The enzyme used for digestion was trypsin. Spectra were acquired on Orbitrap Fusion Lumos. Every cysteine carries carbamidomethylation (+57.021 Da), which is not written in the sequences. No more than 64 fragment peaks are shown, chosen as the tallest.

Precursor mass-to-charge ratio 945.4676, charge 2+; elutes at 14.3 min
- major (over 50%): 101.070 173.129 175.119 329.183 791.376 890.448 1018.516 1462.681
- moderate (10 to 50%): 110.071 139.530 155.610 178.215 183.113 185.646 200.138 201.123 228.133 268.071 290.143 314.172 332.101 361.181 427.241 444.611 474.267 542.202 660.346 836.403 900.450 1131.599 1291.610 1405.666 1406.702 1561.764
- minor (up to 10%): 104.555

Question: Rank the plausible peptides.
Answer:
1) TVQVGNCLQVMWLADR - 0.99

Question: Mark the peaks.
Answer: imm(Q) (101.070), a2 (173.129), y1 (175.119), b2-H2O (183.113), internal VQ-CO (200.138), b2 (201.123), internal VQ (228.133), y2 (290.143), b3 (329.183), internal GNC (332.101), y3 (361.181), y4 (474.267), y5 (660.346), y6 (791.376), y14-H2O++ (836.403), y7 (890.448), y8 (1018.516), y9 (1131.599), y10 (1291.610), y11 (1405.666), y12 (1462.681), y13 (1561.764)

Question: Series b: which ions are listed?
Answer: b2 and b3.

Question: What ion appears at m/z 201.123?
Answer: What appears at m/z 201.123 is b2, namely the first 2 residues (TV), charge 1+.